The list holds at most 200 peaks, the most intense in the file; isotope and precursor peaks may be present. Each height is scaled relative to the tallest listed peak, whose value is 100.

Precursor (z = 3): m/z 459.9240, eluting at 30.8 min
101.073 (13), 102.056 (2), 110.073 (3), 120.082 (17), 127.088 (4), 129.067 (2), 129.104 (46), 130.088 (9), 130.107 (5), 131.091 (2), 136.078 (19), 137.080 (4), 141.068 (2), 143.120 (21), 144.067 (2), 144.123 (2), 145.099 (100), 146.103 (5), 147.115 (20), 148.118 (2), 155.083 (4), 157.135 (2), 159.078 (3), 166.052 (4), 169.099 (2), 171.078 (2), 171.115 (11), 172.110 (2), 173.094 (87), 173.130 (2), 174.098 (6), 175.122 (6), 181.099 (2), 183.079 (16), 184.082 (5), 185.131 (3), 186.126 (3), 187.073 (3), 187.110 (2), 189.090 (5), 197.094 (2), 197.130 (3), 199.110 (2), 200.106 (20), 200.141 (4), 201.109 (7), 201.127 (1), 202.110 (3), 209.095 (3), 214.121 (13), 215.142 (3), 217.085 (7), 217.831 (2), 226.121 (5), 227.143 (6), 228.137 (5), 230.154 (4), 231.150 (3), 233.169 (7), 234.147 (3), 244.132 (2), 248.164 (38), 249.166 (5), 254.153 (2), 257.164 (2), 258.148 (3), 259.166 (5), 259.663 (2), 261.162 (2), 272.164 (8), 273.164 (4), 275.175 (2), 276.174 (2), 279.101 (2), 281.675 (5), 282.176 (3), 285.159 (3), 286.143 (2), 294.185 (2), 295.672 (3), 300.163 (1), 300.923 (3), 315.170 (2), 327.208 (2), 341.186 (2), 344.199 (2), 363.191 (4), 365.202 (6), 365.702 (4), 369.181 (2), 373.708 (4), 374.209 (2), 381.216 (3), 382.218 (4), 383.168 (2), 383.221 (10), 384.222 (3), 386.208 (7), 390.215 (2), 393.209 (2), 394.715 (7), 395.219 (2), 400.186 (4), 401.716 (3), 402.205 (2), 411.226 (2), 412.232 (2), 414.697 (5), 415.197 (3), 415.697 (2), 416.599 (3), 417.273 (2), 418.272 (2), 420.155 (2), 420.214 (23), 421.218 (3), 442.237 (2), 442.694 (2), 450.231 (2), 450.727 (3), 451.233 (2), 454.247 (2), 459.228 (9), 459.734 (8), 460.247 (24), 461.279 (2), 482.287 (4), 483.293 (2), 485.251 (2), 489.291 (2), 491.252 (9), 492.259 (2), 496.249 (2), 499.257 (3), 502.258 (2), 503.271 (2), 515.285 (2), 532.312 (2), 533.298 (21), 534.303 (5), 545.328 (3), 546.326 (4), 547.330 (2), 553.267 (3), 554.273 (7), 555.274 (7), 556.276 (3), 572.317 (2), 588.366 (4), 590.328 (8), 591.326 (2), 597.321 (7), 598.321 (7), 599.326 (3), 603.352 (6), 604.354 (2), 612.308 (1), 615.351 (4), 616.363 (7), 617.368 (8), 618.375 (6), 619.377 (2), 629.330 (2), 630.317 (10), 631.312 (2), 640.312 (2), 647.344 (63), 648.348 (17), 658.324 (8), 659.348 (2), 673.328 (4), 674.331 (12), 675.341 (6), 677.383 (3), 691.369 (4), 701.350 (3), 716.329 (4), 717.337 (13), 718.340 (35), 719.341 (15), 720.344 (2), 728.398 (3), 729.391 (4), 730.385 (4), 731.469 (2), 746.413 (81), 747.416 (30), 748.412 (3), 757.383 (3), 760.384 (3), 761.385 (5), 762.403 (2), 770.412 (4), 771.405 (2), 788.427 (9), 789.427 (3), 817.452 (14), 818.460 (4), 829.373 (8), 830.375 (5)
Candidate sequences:
* FKNVTPTVSEQK | fairly confident, 90%
Modified residues: none; Molecular formula: C61H100N16O20; Theoretical neutral mass: 1376.7300 Da; Matched intensity: 15%; Bonds covered: 9 of 11; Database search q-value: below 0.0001; Protein match: DNA-directed DNA polymerase (dnaX, A0AB35G0U9); Neutral mass: 1376.750 Da
Fragment annotation:
101.073 → immonium Q
102.056 → immonium E
120.082 → immonium F
129.104 → y(1)-H2O
130.088 → y(1)-NH3
130.107 → y(1)-H2O isotope
131.091 → y(1)-NH3 isotope
147.115 → y(1)
148.118 → y(1) isotope
257.164 → y(2)-H2O
258.148 → y(2)-NH3
275.175 → y(2)
276.174 → b(2)
295.672 → b(5)++
344.199 → b(6)++
386.208 → y(3)-H2O
390.215 → b(3)
394.715 → b(7)++
395.219 → b(7)++ isotope
454.247 → prec-NH3+++
489.291 → b(4)
491.252 → y(4)
492.259 → y(4) isotope
572.317 → b(5)-H2O
590.328 → b(5)
591.326 → b(5) isotope
674.331 → y(6)-NH3
675.341 → y(6)-NH3 isotope
691.369 → y(6)
770.412 → b(7)-H2O
771.405 → b(7)-NH3
788.427 → b(7)
789.427 → b(7) isotope
Looks chimeric with: TAVNLGDTK [z=2] - b(2) 173.094, y(2) 248.164, b(3) 272.164, y(3) 363.191, y(4) 420.214, y(5) 533.298, y(6) 647.344, y(7) 746.413, y(8) 817.452

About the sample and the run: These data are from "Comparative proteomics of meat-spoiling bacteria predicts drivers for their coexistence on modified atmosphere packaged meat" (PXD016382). Conditions of this sample: material: bacterial cells; medium: meat simulation medium; time: exponential growth phase. Enzymatic digestion was performed using trypsin. MS2 spectra: HCD, acquired on Q Exactive HF-X.